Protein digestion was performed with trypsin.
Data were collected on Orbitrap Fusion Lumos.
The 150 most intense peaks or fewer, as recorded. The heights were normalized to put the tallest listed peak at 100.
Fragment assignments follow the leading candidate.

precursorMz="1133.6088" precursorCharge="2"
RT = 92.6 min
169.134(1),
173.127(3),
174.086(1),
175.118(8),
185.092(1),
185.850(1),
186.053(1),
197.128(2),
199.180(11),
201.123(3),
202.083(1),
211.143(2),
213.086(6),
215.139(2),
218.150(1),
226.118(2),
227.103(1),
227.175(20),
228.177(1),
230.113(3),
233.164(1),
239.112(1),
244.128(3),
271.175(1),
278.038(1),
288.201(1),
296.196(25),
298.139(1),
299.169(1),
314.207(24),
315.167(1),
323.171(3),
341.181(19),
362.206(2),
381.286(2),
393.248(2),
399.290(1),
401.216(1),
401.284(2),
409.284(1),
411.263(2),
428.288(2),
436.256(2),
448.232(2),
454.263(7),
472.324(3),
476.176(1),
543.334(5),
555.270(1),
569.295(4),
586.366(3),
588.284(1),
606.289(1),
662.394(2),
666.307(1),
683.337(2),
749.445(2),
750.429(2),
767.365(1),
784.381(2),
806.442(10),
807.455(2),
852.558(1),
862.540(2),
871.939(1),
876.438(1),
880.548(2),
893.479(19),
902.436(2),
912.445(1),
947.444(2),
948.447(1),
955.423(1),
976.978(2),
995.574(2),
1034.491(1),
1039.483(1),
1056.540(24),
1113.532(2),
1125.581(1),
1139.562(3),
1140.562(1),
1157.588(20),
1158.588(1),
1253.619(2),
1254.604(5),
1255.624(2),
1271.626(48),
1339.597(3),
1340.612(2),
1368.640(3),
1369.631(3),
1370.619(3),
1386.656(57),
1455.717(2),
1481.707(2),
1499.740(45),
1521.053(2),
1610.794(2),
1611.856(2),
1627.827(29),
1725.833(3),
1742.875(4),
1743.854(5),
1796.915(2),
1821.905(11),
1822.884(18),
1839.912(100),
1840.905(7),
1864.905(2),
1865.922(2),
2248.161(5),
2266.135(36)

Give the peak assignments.
y1 at 175.118; y2 at 288.201; y3 at 401.284; y4 at 472.324; y5 at 586.366; y7 at 806.442; y8 at 893.479; y9 at 1056.540; y10 at 1157.588; y11 at 1271.626; y12 at 1386.656; y13 at 1499.740; y14 at 1627.827; y15 at 1742.875; y15^2 at 871.939; y16 at 1839.912; b2 at 227.175; b3 at 314.207; b8 at 880.548; b9 at 995.574; y2-NH3 at 271.175; y8-NH3 at 876.438; y10-H2O at 1139.562; y11-H2O at 1253.619; y11-NH3 at 1254.604; y12-H2O at 1368.640; y12-NH3 at 1369.631; y13-H2O at 1481.707; y14-NH3 at 1610.794; y15-NH3 at 1725.833; y16-H2O at 1821.905; y16-NH3 at 1822.884; b3-H2O at 296.196; b4-H2O at 409.284; b7-H2O at 749.445; b7-NH3 at 750.429; b8-H2O at 862.540; a2 at 199.180; int(LS-CO) at 173.127; int(PD-CO) at 185.092; int(LS) at 201.123; int(LP) at 211.143; int(PD) at 213.086; int(DK) at 244.128; int(NAL) at 299.169; int(PDK) at 341.181; int(LPDK) at 454.263; int(PDKLDN) at 683.337; b2+i at 228.177; y10-H2O+i at 1140.562; y10+i at 1158.588; y16+i at 1840.905

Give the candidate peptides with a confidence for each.
LLSLPDKLDNTYSGYNALIR, confident